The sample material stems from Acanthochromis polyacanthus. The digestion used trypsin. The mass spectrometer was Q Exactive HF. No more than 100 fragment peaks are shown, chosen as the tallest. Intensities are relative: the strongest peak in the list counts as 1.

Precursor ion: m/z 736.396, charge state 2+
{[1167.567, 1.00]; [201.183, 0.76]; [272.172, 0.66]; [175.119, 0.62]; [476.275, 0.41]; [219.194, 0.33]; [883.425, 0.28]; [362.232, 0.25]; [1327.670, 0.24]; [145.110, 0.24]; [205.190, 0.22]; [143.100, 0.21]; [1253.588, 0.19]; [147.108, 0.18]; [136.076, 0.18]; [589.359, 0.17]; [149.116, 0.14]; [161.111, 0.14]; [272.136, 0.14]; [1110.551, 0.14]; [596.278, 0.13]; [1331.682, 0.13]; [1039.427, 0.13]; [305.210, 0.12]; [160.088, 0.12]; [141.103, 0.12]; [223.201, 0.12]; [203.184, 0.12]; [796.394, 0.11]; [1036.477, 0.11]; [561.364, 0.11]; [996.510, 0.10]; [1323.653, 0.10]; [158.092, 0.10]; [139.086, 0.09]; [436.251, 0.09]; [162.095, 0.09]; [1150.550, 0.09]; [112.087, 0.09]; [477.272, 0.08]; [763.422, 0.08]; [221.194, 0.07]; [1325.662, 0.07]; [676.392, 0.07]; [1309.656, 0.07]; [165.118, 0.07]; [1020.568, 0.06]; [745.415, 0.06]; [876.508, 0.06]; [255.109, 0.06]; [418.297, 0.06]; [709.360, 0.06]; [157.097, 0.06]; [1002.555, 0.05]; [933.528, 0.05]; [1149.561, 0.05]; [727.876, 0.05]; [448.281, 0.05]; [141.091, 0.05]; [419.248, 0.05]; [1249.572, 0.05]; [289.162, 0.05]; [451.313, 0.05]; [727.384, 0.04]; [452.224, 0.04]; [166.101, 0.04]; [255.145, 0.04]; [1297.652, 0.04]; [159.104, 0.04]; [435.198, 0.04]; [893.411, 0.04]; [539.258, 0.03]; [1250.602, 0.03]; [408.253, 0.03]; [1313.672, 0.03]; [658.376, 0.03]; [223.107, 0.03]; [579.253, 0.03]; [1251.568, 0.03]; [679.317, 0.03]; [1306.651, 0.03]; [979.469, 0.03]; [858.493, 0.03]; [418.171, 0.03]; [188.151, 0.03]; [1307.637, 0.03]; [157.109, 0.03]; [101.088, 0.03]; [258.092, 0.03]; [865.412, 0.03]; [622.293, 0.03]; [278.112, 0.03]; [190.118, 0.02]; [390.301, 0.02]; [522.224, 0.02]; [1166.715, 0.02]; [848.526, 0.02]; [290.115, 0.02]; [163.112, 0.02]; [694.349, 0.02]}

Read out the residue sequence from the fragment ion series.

Precursor at m/z 736.396 and 2+, hence neutral mass 1470.777 Da.

From the C-terminus, the y series, with water plus one proton (19.018) as its origin:
y1 175.119: +156.101 = R
y2 289.162: +114.043 = N
y3 452.224: +163.062 = Y
y4 539.258: +87.034 = S
y5 596.278: +57.020 = G
y6 709.360: +113.082 = L/I
y7 796.394: +87.034 = S
y8 883.425: +87.031 = S
y9 996.510: +113.085 = L/I
y10 1110.551: +114.041 = N
Going from the last y ion to the whole peptide (MH+): 361.23 = G with the terminal +304.21

b series, N-terminal end first, starting from the mass of a proton (1.007):
b1 362.232: +361.225 = G with the terminal +304.21
b2 476.275: +114.043 = N
b3 589.359: +113.084 = L/I
b4 676.392: +87.033 = S
b5 763.422: +87.030 = S
b6 876.508: +113.086 = L/I
b7 933.528: +57.020 = G
b8 1020.568: +87.040 = S
(MH+ - H2O) less the final b ion: 433.21 = an unassigned stretch

The match is the peptide (+304.21)-GNISSLGSYNR. Its calculated mass is 1470.773 Da. Note that the steps do not separate L from I.

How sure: 0.99
Fragment ions:
| m/z | ion |
|---|---|
| 175.119 | y1 |
| 289.162 | y2 |
| 452.224 | y3 |
| 539.258 | y4 |
| 596.278 | y5 |
| 709.360 | y6 |
| 796.394 | y7 |
| 883.425 | y8 |
| 996.510 | y9 |
| 1110.551 | y10 |
| 362.232 | b1 |
| 476.275 | b2 |
| 589.359 | b3 |
| 676.392 | b4 |
| 763.422 | b5 |
| 876.508 | b6 |
| 933.528 | b7 |
| 1020.568 | b8 |
| 157.109 | y1-H2O |
| 158.092 | y1-NH3 |
| 272.136 | y2-NH3 |
| 435.198 | y3-NH3 |
| 522.224 | y4-NH3 |
| 579.253 | y5-NH3 |
| 865.412 | y8-H2O |
| 658.376 | b4-H2O |
| 745.415 | b5-H2O |
| 858.493 | b6-H2O |
| 1002.555 | b8-H2O |
| 448.281 | a2 |
| 561.364 | a3 |
| 727.384 | parent-H2O 2+ |
| 727.876 | parent-NH3 2+ |
| 112.087 | imm. R-NH3 |
| 136.076 | imm. Y |
| 305.210 | cleaved tag |
Apparently also in the isolation window: (+304.21)-MGSGGVGGQFDR/2 at m/z 736.37, with y5 622.293, y6 679.317, b5 694.349, y11 1036.477